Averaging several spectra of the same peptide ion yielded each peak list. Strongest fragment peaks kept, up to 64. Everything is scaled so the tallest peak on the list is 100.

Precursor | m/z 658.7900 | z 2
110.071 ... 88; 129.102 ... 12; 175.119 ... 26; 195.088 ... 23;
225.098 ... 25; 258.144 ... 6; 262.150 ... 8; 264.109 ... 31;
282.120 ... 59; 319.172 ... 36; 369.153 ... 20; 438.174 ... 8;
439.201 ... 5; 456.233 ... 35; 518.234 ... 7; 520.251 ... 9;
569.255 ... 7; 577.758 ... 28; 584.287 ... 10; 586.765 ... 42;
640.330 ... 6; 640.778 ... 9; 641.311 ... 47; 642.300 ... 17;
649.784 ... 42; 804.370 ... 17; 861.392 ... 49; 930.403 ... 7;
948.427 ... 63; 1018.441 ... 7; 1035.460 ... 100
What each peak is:
175.12 y1
262.15 y2
319.17 y3
456.23 y4
584.29 y5
641.31 y6
804.37 y7
861.39 y8
948.43 y9
1035.46 y10
518.23 y10++
586.77 y11++
282.12 b3
369.15 b4
439.20 y4-NH3
1018.44 y10-NH3
577.76 y11-H2O++
264.11 b3-H2O
438.17 b5-H2O
649.78 p-H2O++
195.09 int. GH
225.10 int. HS
110.07 imm H
Likeliest peptide: SGHSSGYGQHGSR
ID confidence: 99%
Could also be: none in contention
Molecular formula: C52H77N21O20
Monoisotopic mass: 1315.5654 Da
Bonds covered: 11 of 12
Taxon: Homo sapiens
Residues the ladder does not order: S1-G2

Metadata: Sample origin: Homo sapiens. Dissociation method: HCD.